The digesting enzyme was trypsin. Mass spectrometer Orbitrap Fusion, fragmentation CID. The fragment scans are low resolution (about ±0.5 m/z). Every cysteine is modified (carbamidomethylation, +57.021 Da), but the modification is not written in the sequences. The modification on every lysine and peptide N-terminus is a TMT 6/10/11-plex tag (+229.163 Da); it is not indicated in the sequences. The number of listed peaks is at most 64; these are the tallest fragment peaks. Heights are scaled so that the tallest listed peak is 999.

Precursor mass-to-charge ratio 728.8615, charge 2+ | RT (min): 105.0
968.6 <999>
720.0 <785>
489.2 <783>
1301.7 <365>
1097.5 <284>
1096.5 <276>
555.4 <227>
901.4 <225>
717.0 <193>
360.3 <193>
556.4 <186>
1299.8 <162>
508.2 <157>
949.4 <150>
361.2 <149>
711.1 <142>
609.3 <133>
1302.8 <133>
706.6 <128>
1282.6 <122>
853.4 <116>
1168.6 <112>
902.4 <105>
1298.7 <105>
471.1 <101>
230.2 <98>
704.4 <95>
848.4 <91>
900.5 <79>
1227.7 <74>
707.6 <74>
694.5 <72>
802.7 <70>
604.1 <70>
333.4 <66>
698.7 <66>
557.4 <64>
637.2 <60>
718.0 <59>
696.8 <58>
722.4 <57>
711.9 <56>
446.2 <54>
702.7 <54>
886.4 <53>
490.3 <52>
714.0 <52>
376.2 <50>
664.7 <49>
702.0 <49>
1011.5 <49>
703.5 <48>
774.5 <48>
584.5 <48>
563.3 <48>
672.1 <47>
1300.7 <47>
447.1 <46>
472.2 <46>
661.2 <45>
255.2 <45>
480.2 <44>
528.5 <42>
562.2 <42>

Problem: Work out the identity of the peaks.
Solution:
360.3 → y3
489.2 → y4
848.4 → y7
949.4 → y8
1096.5 → y9
361.2 → b1
508.2 → b2
609.3 → b3
722.4 → b4
853.4 → b5
968.6 → b6
1097.5 → b7
1168.6 → b8
1282.6 → b9
704.4 → b4-H2O
694.5 → a4
720.0 → precursor-H2O^2

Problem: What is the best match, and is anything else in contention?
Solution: MFTIMDEANR
Assignment confidence: high